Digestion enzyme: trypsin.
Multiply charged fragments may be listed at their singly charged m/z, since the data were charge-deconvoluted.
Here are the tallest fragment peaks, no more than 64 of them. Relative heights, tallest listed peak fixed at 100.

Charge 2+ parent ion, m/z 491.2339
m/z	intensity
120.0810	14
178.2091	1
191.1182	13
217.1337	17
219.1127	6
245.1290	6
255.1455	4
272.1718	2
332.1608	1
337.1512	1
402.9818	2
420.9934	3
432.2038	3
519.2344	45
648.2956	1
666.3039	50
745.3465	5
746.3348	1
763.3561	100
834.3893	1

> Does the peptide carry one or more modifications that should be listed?
Yes (carbamidomethylation on C6).

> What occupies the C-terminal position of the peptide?
That is arginine (R).

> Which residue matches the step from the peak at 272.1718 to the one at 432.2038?
The gap equals 160.0320 and corresponds to cysteine (C) with carbamidomethylation, which has a residue mass of 160.0306.

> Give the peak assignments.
{"y2 +PR": 272.1718, "y3 +C[+57.0215]": 432.2038, "y4 +S": 519.2344, "y5 +F": 666.3039, "y6 +P": 763.3561, "y7 +A": 834.3893, "b2 +FA": 219.1127, "y2-NH3": 255.1455, "y5-H2O": 648.2956, "y6-H2O": 745.3465, "y6-NH3": 746.3348, "a2": 191.1182, "internal PF-CO": 217.1337, "internal PF": 245.1290, "internal PFS": 332.1608, "imm F": 120.0810}

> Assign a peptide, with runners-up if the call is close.
FAPFSC[+57.0215]PR
Confidence: very strong, 99%
Other contenders: -

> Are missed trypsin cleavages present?
Zero missed sites.

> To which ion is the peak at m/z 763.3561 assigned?
m/z 763.3561 is y6: the last 6 residues (PFSCPR), charge 1+.